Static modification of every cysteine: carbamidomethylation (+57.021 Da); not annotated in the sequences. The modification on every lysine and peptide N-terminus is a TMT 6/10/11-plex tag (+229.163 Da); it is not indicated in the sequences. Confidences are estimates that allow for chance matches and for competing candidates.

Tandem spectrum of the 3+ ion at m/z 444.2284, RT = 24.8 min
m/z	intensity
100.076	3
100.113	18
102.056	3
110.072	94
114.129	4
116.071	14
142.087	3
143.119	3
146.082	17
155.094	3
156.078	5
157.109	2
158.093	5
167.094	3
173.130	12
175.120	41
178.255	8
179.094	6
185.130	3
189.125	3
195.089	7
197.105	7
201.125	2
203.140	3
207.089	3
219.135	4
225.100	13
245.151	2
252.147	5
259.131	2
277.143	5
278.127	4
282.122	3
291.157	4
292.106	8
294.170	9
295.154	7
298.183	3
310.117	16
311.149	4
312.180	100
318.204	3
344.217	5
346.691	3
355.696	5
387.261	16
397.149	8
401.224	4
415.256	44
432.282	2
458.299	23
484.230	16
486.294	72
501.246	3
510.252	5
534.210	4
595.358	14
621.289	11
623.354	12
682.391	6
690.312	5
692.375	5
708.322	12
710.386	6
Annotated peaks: 110.07 imm. H, 157.11 y1-H2O, 158.09 y1-NH3, 167.09 internal-HG-CO, 175.12 y1, 195.09 internal-HG, 197.11 internal-HS-CO, 207.09 internal-HS-H2O, 225.10 internal-HS, 282.12 internal-SHG, 294.17 y2-H2O, 295.15 y2-NH3, 310.12 internal-HGD, 311.15 y5++, 312.18 y2, 344.22 b2, 346.69 b6-H2O++, 355.70 b6++, 387.26 a3, 397.15 internal-SHGD, 415.26 b3, 458.30 a4, 484.23 y4, 486.29 b4, 501.25 b9-H2O++, 510.25 b9++, 595.36 a5, 621.29 y5, 623.35 b5, 682.39 a6, 690.31 y6-H2O, 692.38 b6-H2O, 708.32 y6, 710.39 b6
Sequences that fit:
  GGAAHSHGDHR, 0.99
Error: +10.8 ppm
Intensity explained: 78%
Backbone bonds with an ion: 8 of 10
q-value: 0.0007
Protein's organism: Desulfitobacterium hafniense
Order not fixed by the main ion series: G1-G2, G8-D9

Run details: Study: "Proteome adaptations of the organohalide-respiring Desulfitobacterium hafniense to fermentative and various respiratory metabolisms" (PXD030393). Source species: Desulfitobacterium hafniense DCB-2. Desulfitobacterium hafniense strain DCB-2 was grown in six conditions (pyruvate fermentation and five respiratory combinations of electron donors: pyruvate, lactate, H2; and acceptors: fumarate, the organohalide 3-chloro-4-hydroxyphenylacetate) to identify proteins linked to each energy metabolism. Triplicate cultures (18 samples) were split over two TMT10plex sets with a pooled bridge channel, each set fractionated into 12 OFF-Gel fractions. Sample conditions: strain: DCB-2; material: cells; extract: OFF-Gel peptide fraction; fraction: 10. Cleavage enzyme: trypsin. Fragment spectra were generated by HCD and measured on Orbitrap Fusion Lumos.